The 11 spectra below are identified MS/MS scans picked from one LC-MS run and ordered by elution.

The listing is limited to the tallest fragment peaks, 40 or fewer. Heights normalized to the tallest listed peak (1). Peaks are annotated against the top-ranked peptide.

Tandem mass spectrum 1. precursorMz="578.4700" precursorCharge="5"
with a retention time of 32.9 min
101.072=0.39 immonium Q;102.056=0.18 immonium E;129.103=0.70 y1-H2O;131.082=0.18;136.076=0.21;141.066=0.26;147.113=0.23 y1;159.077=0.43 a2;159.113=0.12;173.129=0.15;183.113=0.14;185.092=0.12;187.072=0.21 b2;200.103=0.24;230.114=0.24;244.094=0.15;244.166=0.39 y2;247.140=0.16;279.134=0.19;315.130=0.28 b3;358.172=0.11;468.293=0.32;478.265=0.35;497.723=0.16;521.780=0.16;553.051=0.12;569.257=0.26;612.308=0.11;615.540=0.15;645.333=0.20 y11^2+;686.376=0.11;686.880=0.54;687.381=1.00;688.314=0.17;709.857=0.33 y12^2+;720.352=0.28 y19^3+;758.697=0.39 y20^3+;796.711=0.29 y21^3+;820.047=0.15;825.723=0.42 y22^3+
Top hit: ADQVSNDDRPEGSVEDEEKKESSLPK
Reliability: 90%
Runners-up: none found

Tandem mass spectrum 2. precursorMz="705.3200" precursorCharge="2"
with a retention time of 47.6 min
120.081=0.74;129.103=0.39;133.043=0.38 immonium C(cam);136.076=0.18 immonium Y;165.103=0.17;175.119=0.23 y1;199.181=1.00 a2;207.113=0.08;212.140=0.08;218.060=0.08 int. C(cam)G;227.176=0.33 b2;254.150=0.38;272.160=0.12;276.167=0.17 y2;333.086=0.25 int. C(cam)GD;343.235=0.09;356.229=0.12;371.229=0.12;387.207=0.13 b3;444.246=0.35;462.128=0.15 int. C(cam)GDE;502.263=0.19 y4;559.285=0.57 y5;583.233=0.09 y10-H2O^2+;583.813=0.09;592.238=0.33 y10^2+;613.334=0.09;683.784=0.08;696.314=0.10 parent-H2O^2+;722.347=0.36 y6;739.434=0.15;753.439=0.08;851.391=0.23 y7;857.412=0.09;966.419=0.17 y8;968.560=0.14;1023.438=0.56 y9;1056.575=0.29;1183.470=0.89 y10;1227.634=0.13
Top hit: LIC(cam)GDEYGPETR
Reliability: 99%
Runners-up: none found

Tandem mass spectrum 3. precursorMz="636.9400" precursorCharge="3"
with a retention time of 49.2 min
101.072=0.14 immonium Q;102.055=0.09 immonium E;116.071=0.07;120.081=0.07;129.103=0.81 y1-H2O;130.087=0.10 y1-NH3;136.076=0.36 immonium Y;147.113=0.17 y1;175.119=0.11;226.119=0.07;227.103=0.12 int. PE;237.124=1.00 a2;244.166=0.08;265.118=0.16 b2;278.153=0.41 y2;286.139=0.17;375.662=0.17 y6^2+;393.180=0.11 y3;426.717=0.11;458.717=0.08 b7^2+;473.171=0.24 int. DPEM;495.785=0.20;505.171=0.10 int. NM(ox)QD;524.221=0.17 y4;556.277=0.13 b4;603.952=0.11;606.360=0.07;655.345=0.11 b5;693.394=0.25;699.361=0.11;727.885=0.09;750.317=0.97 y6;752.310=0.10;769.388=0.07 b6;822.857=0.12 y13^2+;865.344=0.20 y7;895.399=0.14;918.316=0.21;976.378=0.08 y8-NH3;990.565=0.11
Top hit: TYKYVNM(ox)QDPEMDMK
Reliability: 90%
Runners-up: none found

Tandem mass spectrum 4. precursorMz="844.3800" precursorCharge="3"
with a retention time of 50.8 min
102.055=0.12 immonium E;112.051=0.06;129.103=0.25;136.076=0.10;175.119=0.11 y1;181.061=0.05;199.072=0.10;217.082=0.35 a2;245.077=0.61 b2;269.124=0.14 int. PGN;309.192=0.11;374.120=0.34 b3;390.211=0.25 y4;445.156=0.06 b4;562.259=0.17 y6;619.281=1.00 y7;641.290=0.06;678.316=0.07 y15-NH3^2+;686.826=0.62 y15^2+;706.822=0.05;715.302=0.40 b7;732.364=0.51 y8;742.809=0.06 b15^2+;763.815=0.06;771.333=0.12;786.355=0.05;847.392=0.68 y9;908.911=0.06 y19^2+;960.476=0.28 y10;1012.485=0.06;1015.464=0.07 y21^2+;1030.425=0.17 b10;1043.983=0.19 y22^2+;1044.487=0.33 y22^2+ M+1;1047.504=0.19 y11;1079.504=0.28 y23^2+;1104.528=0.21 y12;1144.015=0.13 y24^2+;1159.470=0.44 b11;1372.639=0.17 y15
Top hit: DEEAGGRPAM(ox)EPGNGSLDLGGDSAGR
Reliability: 90%
Runners-up: none found

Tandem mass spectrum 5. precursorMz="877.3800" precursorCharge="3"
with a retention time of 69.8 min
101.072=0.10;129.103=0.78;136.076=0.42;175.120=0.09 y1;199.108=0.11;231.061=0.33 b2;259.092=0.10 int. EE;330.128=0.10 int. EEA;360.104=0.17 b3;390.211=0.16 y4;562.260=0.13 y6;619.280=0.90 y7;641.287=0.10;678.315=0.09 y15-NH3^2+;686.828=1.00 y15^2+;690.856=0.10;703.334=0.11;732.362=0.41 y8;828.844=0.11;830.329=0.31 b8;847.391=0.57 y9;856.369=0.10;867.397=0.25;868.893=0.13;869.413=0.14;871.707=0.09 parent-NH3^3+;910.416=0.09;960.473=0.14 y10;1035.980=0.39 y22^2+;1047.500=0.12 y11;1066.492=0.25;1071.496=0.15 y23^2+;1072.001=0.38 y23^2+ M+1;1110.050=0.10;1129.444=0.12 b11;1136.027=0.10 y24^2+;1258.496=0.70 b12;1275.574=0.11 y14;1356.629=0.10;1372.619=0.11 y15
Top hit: DDEEAGGRPAMEPGNGSLDLGGDSAGR
Reliability: 90%
Runners-up: none found

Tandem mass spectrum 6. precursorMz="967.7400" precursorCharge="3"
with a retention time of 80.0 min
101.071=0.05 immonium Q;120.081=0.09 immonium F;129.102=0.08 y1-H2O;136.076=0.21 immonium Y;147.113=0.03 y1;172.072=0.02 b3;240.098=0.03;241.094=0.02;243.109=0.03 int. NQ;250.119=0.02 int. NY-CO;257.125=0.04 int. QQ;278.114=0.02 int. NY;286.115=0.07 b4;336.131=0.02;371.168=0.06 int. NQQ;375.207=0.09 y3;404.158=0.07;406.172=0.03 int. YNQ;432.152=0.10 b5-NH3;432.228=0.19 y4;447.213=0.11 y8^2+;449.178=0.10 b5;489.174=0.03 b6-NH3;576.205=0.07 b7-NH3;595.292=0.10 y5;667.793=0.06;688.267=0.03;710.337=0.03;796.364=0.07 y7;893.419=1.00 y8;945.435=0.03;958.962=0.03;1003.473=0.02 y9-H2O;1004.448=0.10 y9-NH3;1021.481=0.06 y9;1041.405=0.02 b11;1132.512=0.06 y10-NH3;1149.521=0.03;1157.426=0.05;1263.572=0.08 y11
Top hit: GGGNYGSGNYNDFGNYNQQPSNYGPMK via the M+1 peak
Reliability: 90%
Runners-up: none found

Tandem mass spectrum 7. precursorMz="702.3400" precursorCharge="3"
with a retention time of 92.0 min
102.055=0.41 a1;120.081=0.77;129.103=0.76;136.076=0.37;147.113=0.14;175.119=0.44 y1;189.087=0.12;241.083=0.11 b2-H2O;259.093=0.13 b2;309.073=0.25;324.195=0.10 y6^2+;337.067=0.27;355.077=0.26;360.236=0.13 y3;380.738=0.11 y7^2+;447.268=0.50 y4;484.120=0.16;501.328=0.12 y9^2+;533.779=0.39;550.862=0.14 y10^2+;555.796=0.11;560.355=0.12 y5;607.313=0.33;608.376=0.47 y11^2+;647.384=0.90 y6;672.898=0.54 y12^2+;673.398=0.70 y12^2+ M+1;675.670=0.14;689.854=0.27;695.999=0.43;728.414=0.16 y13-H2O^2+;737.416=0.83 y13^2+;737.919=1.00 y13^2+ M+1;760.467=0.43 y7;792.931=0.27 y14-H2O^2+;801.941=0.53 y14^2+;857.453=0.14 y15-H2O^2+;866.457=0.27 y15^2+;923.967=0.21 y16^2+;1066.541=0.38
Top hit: (ac)-SEDEEEEDVKLLSISGKR
Reliability: 90%
Runners-up: none found

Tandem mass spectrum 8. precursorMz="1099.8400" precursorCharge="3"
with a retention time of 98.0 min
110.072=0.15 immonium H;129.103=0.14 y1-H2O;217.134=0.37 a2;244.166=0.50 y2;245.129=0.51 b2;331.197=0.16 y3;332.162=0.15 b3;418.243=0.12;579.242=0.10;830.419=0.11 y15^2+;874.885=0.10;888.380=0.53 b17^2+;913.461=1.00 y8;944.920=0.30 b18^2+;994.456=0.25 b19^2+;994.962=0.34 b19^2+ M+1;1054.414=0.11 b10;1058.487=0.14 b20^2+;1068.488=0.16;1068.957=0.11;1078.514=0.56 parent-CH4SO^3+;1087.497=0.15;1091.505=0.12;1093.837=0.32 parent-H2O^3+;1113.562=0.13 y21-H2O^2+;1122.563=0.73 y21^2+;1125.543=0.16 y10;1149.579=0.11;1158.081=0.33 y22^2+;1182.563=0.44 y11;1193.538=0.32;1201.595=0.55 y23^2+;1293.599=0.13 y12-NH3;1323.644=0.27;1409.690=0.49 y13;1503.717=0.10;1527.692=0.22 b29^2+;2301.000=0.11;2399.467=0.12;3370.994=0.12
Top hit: PFSSSM(ox)NESAPTGITDHIVQGPDPNLEESPK
Reliability: 90%
Runners-up: none found

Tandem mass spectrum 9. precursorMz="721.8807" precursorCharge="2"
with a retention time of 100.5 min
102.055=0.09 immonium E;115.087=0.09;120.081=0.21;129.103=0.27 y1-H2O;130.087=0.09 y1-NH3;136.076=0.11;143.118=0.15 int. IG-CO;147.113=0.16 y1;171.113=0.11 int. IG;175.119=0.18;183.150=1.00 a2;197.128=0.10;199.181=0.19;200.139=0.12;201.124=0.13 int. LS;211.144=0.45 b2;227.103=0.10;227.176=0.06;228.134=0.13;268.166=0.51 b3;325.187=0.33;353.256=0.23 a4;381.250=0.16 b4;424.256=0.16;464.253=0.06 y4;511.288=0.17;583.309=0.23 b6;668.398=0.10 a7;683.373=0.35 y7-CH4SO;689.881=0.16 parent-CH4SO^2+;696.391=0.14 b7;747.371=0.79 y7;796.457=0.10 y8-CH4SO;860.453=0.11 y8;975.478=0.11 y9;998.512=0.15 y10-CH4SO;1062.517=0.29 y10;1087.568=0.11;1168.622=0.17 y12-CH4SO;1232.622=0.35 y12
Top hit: PIGLSDIPGEAM(ox)VK
Reliability: 99%
Runners-up: none found

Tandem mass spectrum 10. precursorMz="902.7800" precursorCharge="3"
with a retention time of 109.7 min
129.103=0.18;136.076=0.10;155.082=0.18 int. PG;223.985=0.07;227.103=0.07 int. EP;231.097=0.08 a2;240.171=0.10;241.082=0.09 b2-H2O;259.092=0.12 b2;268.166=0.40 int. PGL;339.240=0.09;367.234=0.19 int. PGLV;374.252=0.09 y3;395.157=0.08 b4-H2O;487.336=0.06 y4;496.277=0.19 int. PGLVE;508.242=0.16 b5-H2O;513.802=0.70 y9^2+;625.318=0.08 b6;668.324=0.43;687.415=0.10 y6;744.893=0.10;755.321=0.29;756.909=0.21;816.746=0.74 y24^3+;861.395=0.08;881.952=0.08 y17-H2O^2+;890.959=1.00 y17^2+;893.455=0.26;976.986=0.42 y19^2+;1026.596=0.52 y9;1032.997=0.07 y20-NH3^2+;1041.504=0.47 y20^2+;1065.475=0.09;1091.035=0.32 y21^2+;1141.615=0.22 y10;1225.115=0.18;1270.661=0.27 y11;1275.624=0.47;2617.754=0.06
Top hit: EEPGLVEGDPGDGAIEDPELEAIKAR
Reliability: 90%
Runners-up: none found

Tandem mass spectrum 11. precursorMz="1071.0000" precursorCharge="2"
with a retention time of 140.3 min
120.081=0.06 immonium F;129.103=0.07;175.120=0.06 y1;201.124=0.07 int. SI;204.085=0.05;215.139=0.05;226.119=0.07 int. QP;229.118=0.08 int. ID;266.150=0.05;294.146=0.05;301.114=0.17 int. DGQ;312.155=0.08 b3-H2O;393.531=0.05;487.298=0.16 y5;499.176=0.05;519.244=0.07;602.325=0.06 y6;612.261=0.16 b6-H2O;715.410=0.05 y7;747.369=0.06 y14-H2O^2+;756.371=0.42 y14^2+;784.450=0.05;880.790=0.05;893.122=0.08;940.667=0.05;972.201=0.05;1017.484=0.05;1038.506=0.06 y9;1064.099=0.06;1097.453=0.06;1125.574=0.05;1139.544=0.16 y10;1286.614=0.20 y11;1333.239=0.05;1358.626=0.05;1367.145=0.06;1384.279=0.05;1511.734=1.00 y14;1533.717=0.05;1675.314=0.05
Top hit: ESIDGQPGAFTC(cam)YLDAGLAR
Reliability: 90%
Runners-up: none found

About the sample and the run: In terms of species, the sample is from Homo sapiens. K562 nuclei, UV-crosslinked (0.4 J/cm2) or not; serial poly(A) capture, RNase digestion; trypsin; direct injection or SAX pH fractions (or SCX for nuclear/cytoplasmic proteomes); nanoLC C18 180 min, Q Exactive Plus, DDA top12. The sample: strain: K562; material: nuclear fraction; extract: total protein; method: nanoLC-MS/MS Q Exactive Plus, data-dependent. The peptide ions were fragmented by HCD.